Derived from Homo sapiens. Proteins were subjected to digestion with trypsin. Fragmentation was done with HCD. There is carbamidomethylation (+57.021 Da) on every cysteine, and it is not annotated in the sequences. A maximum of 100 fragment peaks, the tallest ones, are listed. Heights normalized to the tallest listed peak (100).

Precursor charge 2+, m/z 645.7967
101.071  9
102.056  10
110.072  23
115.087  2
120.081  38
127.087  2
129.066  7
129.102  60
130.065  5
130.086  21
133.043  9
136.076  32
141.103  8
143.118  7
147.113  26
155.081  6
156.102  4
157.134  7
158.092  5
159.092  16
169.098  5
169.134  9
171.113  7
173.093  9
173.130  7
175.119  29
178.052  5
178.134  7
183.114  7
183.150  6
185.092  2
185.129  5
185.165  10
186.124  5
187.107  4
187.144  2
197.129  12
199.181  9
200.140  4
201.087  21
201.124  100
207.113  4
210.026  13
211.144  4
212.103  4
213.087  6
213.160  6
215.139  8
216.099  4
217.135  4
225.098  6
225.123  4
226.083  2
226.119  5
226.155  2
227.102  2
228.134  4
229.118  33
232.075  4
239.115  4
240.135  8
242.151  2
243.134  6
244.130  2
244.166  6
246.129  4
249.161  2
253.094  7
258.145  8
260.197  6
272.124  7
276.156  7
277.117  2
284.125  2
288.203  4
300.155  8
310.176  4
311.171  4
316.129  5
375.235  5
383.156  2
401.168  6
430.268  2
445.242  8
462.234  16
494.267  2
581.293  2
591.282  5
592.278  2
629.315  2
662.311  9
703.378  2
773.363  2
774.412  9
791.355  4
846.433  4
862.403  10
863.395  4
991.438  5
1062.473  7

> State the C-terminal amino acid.
K (lysine).

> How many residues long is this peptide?
It contains 11 residues.

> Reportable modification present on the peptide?
No.

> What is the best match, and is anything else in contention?
DIAEAEAEWEK
Reliability: secure
Competing matches: none close

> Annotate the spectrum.
147.113 -> y1, 276.156 -> y2, 462.234 -> y3, 591.282 -> y4, 662.311 -> y5, 791.355 -> y6, 991.438 -> y8, 1062.473 -> y9, 229.118 -> b2, 300.155 -> b3, 129.102 -> y1-H2O, 130.086 -> y1-NH3, 258.145 -> y2-H2O, 201.124 -> a2, 272.124 -> int AEA, 401.168 -> int AEAE, 102.056 -> imm. E, 159.092 -> imm. W